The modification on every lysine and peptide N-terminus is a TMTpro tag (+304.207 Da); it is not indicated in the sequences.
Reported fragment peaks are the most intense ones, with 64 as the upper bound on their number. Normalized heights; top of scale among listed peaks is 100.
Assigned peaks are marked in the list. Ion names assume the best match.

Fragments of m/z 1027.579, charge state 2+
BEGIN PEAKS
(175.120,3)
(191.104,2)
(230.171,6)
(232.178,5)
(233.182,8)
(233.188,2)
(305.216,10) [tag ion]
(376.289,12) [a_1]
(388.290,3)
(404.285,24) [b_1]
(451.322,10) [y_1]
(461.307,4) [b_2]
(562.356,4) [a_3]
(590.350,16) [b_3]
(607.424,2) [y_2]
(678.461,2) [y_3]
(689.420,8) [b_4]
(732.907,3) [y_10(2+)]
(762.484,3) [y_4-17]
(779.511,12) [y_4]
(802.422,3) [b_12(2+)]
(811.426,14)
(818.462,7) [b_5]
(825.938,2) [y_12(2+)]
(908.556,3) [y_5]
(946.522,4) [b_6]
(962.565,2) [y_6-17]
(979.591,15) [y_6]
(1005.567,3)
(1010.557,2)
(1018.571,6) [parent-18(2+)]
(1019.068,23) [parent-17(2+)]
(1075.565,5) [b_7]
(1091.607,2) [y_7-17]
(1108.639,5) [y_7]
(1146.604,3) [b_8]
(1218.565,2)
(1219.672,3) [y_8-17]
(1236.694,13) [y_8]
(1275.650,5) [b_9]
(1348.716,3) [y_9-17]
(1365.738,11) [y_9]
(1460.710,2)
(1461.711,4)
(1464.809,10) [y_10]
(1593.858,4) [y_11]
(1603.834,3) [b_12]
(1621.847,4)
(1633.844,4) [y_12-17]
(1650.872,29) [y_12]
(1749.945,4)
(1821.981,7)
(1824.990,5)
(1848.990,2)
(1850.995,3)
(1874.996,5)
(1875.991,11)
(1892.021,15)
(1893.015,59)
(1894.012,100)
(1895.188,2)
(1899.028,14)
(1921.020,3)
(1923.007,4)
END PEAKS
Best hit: VGEVEQEAETARK
Est. probability: 99%
Other candidates: nothing close
PTMs: only the fixed ones; Calculated monoisotopic mass: 2053.1301 Da; Explained intensity: 48%; Bonds covered: 12 of 12; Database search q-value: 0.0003; Protein match: Liprin-alpha-2 (Ppfia2, Q8BSS9); Protein's organism: Mus musculus; Neutral mass: 2053.143 Da

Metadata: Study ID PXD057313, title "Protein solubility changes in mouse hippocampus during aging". Sample from Mus musculus. Sample conditions: run type: fraction series; material: hippocampus; fraction: 27. The proteins underwent trypsin digestion. MS instrument: Orbitrap Exploris 480 | fragmentation: HCD.